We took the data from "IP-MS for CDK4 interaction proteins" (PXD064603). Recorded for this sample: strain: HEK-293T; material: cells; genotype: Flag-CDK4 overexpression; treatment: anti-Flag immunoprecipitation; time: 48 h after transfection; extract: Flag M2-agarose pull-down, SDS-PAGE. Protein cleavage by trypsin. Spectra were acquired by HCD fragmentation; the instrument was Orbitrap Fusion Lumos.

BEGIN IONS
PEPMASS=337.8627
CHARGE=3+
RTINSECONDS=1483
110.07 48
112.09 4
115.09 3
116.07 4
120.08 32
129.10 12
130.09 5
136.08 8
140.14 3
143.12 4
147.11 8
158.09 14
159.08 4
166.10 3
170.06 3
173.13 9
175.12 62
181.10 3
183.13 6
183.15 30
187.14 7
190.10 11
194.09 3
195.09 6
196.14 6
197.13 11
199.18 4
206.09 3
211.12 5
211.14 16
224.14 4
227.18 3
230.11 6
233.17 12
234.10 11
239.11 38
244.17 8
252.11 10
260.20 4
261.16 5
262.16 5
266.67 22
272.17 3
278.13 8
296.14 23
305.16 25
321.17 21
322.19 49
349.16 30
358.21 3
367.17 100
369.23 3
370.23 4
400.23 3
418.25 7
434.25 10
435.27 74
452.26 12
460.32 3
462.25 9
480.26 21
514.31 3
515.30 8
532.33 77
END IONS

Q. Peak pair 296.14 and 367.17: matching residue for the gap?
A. The peaks are 71.03 apart, matching alanine (A) with residue mass 71.04.

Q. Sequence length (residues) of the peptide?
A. It has 9 residues.

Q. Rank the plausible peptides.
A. HTGALPLFR
Estimated confidence: high, 99%

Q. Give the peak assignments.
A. imm. H (110.07) | imm. R-NH3 (112.09) | imm. F (120.08) | y1-NH3 (158.09) | internal-TG (159.08) | y1 (175.12) | internal-LP-CO (183.15) | a2 (211.12) | internal-LP (211.14) | internal-TGA (230.11) | internal-LF-CO (233.17) | b2 (239.11) | internal-LF (261.16) | y4^2+ (266.67) | b3-H2O (278.13) | b3 (296.14) | y2-NH3 (305.16) | y2 (322.19) | b4-H2O (349.16) | internal-PLF (358.21) | b4 (367.17) | y3-NH3 (418.25) | y3 (435.27) | a5 (452.26) | b5-H2O (462.25) | b5 (480.26) | y4-NH3 (515.30) | y4 (532.33)

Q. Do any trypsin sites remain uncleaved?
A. The peptide contains none.

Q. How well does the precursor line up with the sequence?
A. The theoretical m/z is 337.8627, which gives an error of +0.1 ppm.